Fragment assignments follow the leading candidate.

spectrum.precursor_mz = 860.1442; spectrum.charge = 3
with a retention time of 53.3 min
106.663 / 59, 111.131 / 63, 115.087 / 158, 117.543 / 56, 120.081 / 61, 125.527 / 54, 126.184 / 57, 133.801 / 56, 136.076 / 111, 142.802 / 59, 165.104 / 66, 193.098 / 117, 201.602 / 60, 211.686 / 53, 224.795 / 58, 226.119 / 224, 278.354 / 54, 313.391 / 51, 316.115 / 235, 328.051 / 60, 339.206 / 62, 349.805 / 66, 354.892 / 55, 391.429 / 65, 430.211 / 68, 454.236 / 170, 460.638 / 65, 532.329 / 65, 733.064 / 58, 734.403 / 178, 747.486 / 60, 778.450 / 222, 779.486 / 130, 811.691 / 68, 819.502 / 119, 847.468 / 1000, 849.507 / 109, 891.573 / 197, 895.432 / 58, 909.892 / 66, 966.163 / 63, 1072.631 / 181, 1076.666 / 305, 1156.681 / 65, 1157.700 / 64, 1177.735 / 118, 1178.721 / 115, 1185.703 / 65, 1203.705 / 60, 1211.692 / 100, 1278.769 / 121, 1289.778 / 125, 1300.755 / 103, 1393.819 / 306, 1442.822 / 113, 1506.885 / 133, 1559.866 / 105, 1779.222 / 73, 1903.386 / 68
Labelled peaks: imm. F (120.081) | b3-NH3 (430.211) | y4 (532.329) | y6 (778.450) | b7 (847.468)
Proposed peptide: [Acetyl]-RTFSTVLPQIDTTGQLFVQTRK
How sure: low

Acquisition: Sample source (organism): Homo sapiens. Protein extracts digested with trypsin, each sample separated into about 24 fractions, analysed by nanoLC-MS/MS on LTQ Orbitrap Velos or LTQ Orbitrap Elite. The digest was prepared with trypsin. Fragmentation mode: HCD.